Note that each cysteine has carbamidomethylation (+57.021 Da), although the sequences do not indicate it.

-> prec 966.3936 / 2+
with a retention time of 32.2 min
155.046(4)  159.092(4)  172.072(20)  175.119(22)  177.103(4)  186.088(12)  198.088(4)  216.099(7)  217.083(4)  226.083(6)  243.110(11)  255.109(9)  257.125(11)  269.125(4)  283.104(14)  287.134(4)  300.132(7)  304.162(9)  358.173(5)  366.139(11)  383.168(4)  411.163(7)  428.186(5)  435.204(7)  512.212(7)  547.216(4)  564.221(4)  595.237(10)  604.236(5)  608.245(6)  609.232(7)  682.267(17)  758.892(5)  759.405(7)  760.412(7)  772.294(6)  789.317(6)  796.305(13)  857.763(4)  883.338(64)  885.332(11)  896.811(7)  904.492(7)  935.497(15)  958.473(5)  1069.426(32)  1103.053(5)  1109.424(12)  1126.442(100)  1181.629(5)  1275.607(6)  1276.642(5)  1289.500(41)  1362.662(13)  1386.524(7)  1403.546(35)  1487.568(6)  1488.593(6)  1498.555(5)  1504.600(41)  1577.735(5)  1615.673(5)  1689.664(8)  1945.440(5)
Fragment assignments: 175.12 is y1 +R, 304.16 is y2 +E, 435.20 is y3 +M, 595.24 is y4 +C, 682.27 is y5 +S, 796.31 is y6 +N, 883.34 is y7 +S, 1069.43 is y8 +W, 1126.44 is y9 +G, 1289.50 is y10 +Y, 1403.55 is y11 +N, 1504.60 is y12 +T, 1689.66 is y14 +GQ, 172.07 is b2 +GN, 243.11 is b3 +A, 300.13 is b4 +G, 428.19 is b5 +Q, 287.13 is y2-NH3, 1109.42 is y9-NH3, 1386.52 is y11-NH3, 1487.57 is y12-NH3, 155.05 is b2-NH3, 226.08 is b3-NH3, 283.10 is b4-NH3, 411.16 is b5-NH3, 512.21 is b6-NH3, 789.32 is b8-NH3, 186.09 is int NA, 198.09 is int TN-H2O, 216.10 is int TN, 257.13 is int AGQ, 358.17 is int AGQT, 159.09 is imm(W)
Candidate peptides:
* GNAGQTNYGWSNSCMER 0.99
Error: +2.1 ppm
Bond coverage: 15 of 16
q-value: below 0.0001
Precursor neutral mass: 1930.773 Da

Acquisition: Digestion protease: trypsin. Fragmentation was carried out by HCD.